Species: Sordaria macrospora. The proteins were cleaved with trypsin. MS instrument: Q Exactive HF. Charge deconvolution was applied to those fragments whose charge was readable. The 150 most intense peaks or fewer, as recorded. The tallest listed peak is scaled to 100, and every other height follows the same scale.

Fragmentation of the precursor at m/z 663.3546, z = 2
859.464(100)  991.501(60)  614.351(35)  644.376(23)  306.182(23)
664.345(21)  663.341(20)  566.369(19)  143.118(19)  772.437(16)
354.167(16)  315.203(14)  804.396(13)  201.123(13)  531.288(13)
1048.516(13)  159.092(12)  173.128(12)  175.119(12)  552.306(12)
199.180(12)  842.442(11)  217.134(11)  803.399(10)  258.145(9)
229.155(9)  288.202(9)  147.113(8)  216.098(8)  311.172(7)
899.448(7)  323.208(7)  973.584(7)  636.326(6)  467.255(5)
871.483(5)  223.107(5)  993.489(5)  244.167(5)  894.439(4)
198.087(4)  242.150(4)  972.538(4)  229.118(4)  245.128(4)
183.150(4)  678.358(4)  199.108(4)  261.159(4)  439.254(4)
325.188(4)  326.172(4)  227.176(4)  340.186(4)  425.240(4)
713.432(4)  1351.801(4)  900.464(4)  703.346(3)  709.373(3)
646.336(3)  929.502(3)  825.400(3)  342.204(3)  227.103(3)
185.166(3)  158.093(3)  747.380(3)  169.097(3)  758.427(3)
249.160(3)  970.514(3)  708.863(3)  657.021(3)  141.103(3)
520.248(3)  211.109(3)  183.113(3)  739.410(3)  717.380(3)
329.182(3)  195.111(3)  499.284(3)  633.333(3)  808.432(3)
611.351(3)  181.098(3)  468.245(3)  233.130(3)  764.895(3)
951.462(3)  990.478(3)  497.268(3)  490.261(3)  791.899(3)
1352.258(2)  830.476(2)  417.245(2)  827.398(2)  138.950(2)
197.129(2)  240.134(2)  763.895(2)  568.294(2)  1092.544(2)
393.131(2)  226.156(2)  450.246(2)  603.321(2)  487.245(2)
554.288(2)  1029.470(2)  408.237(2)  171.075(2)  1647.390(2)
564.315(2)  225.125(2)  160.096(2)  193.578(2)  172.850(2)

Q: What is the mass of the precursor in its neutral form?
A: (m/z − 1.00728) × 2 = 1324.695 Da.

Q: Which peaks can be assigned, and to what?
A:
175.119	y1
288.202	y2
417.245	y3
531.288	y4
644.376	y5
772.437	y6
859.464	y7
972.538	y8
354.167	b3
467.255	b4
554.288	b5
158.093	y1-NH3
842.442	y7-NH3
326.172	a3
439.254	a4
311.172	int. ISQ-H2O
329.182	int. ISQ

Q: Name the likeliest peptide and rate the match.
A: {"(-17.03)-QELISQLNEIR": 0.99}

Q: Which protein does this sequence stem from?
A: Nuclear segregation protein (SMACR_01685, A0A8S9A1Y0), residues 69 to 79.

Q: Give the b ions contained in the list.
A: b3, b4 and b5.

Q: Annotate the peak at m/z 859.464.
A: The signal at m/z 859.464 corresponds to y7, namely the last 7 residues (SQLNEIR), charge 1+.

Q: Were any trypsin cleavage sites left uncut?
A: Missed sites: 0.